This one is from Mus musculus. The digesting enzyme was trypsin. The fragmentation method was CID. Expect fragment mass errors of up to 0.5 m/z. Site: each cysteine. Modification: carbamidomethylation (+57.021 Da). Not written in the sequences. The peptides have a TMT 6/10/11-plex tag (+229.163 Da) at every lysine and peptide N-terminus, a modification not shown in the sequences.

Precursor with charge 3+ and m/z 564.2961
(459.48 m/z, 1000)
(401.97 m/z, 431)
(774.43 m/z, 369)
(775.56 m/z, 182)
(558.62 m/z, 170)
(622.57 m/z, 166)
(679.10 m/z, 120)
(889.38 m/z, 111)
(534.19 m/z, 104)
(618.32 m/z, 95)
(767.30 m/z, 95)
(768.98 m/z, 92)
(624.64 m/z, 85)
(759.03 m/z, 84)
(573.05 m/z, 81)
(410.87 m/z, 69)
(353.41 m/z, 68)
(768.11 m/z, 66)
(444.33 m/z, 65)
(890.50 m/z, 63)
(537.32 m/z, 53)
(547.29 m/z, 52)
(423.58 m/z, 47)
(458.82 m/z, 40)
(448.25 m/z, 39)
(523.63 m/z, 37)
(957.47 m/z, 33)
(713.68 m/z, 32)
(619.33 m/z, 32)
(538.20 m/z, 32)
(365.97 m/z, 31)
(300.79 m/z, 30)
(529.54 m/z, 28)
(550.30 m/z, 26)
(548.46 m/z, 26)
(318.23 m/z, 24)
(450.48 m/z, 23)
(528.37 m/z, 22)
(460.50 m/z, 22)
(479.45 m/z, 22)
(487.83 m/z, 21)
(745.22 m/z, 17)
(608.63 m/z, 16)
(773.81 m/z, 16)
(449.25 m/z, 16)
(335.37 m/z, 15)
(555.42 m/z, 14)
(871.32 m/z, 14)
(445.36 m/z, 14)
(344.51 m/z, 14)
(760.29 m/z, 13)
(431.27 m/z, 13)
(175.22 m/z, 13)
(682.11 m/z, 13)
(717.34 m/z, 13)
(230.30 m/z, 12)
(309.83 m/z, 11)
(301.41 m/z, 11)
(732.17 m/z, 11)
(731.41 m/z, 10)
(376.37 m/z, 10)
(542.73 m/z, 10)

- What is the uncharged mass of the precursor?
  Computed: 1689.866 Da. Method: (m/z − 1.00728) × 3.

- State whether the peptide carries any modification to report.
  Negative.

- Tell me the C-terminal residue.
  Arginine, written R.

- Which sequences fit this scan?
  VDRSDDGVAVICR
Match confidence: high

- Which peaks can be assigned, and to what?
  [(401.97, "b5++"), (444.33, "b2"), (445.36, "b2 M+1"), (448.25, "y3"), (449.25, "y3 M+1"), (459.48, "b6++"), (487.83, "b7++"), (528.37, "b8-H2O++"), (547.29, "y4"), (558.62, "precursor-H2O+++"), (573.05, "b9++"), (618.32, "y5"), (619.33, "y5 M+1"), (622.57, "b10++"), (624.64, "y11++"), (679.10, "b11++"), (759.03, "b12++"), (774.43, "y7"), (775.56, "y7 M+1"), (889.38, "y8"), (890.50, "y8 M+1"), (957.47, "b7-NH3")]

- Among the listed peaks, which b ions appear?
  b2, b5, b6, b7, b9, b10, b11 and b12.